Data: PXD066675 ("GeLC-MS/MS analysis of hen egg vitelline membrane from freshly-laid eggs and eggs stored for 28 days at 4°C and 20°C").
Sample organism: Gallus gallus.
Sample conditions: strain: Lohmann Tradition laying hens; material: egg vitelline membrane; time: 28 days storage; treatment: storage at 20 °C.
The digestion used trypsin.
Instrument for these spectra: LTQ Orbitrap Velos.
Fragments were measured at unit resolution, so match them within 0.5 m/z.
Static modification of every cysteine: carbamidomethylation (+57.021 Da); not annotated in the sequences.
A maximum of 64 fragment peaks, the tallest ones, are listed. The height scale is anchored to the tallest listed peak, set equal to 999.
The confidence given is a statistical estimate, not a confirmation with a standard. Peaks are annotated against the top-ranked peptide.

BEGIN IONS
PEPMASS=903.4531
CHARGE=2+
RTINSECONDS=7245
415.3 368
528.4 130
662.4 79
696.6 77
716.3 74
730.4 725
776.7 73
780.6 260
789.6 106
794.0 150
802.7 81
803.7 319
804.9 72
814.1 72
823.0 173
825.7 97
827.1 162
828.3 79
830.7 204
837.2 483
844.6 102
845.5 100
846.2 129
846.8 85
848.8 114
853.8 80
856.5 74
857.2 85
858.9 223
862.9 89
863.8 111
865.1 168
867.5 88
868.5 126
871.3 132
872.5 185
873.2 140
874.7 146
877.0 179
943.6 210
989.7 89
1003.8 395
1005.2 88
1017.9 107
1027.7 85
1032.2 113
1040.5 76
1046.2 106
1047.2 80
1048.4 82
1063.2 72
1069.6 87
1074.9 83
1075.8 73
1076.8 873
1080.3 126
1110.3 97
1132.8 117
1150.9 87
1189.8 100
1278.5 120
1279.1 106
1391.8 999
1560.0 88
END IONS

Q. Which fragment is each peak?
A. 415.3 (y4); 528.4 (y5); 803.7 (y7); 989.7 (y9); 1076.8 (y10); 1189.8 (y11); 730.4 (b6); 874.7 (b8); 1003.8 (b9); 1150.9 (b10); 1391.8 (b12); 1560.0 (b14); 856.5 (b8-H2O); 1132.8 (b10-H2O); 789.6 (a7); 804.9 (y7 M+1)

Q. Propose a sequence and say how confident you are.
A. M[Oxidation]IDQLISGEFQLPAID, confident, 99%

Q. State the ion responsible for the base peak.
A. The peak at m/z 1391.8 is b12: the first 12 residues (MIDQLISGEFQL), charge 1+.

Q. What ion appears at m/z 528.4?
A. m/z 528.4 corresponds to y5, i.e. the last 5 residues (LPAID), charge 1+.

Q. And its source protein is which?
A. Apolipoprotein B (APOB, A0A8V0XV56), residues 2666 to 2681.